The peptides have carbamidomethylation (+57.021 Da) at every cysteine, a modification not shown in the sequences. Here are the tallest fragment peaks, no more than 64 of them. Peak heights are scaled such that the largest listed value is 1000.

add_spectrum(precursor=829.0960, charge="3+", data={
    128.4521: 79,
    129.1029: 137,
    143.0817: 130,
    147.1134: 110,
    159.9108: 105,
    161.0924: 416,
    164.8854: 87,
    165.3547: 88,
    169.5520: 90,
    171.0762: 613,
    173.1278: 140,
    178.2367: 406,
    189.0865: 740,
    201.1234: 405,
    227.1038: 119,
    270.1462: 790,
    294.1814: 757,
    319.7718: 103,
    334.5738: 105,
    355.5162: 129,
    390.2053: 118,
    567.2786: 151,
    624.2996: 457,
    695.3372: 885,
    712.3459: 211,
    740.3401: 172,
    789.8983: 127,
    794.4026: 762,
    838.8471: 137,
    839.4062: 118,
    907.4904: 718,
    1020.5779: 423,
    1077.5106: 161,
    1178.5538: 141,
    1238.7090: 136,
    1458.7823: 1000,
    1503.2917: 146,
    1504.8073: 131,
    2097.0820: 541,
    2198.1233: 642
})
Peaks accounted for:
- 129.1029: y1-H2O
- 147.1134: y1
- 161.0924: a2
- 171.0762: b2-H2O
- 173.1278: internal-TV-CO
- 189.0865: b2
- 201.1234: internal-TV
- 270.1462: b3-H2O
- 294.1814: y2
- 567.2786: y5
- 624.2996: y6
- 695.3372: y7
- 789.8983: b14++
- 794.4026: y8
- 907.4904: y9
- 1020.5779: y10
- 1458.7823: y14
- 2097.0820: y19
- 2198.1233: y20
Suggested sequence: STVTSIDWHPNNILLVAGSADFK
How sure: confident
Formula: C112H173N29O35
Monoisotopic mass: 2484.2649 Da
Precursor mass error: +0.5 ppm
Intensity explained: 77%
Backbone bonds with an ion: 12 of 22
Measured neutral mass: 2484.266 Da

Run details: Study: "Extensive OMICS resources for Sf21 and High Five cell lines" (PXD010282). Species in the dataset: Spodoptera frugiperda and Trichoplusia ni. Conditions of this sample: strain: High Five; material: cells; extract: tryptic peptides, high pH reversed-phase prefractionated; method: MaxQuant Andromeda peak list, HCD FTMS. Peptides were produced with trypsin as the protease. Fragments with a clear isotope pattern were recalculated as singly charged ions.